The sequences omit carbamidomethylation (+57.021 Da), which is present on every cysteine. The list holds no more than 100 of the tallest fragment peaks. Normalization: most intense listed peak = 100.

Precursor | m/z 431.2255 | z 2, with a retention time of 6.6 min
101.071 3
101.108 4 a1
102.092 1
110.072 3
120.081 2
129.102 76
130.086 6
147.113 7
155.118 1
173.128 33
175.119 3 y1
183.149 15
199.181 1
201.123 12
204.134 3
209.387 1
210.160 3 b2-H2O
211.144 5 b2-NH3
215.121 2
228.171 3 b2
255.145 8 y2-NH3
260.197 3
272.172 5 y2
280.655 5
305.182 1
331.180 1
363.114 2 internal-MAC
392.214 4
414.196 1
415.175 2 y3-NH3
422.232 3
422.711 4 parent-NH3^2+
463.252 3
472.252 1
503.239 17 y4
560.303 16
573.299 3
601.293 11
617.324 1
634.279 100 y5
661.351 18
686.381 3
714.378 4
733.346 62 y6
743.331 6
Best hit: KVMACPR 0.99
Chemical formula: C35H64N12O9S2
Calculated monoisotopic mass: 860.4361 Da
Mass error: +0.4 ppm
Bond coverage: 5 of 6
From protein: Mitochondrial amidoxime reducing component 2 (MTARC2, Q969Z3)
Organism: Homo sapiens
Precursor neutral mass: 860.436 Da
Order taken from the database: A4-C5

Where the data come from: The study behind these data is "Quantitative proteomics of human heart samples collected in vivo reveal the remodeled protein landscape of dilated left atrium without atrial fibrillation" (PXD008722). The sample is from Homo sapiens. Conditions of this sample: material: right atrium biopsy; clinical group: mitral valve regurgitation; fraction: 6. Digestion protease: trypsin. Tandem mass spectra were obtained on Q Exactive by means of HCD fragmentation.